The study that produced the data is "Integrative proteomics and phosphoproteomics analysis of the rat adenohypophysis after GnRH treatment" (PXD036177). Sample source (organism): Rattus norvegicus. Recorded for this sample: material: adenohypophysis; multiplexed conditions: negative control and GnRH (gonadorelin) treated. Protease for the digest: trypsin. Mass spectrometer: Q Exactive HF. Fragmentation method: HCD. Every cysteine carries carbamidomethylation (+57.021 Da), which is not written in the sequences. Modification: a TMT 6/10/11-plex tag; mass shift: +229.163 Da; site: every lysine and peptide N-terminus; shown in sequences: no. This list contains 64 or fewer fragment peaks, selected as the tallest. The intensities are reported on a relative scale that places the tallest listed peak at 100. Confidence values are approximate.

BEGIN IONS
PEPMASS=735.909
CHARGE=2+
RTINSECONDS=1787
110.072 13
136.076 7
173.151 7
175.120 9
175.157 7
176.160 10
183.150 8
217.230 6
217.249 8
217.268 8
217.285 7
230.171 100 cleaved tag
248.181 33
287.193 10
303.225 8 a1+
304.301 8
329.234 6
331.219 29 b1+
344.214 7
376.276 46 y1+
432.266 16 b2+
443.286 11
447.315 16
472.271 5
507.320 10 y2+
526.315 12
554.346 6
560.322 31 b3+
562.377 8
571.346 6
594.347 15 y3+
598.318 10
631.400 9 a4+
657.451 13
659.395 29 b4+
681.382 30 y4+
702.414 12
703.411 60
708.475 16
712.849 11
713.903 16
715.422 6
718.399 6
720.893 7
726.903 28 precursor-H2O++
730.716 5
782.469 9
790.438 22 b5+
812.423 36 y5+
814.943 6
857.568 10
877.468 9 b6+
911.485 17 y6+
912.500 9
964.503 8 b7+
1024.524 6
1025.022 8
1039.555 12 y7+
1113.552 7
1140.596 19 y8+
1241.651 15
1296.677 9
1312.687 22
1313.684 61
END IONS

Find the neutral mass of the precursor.
First m/z − 1.00728, then × 2: 1469.803 Da.

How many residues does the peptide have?
Peptide length = 9 residues.

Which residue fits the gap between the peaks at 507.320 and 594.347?
Gap 87.027: serine (S), residue mass 87.032.

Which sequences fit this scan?
TTQVMSSMK
Probability: 99%

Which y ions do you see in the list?
y1, y2, y3, y4, y5, y6, y7 and y8.

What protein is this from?
RUN and FYVE domain-containing protein 1 (Rufy1, F1LR42), residues 494 to 502.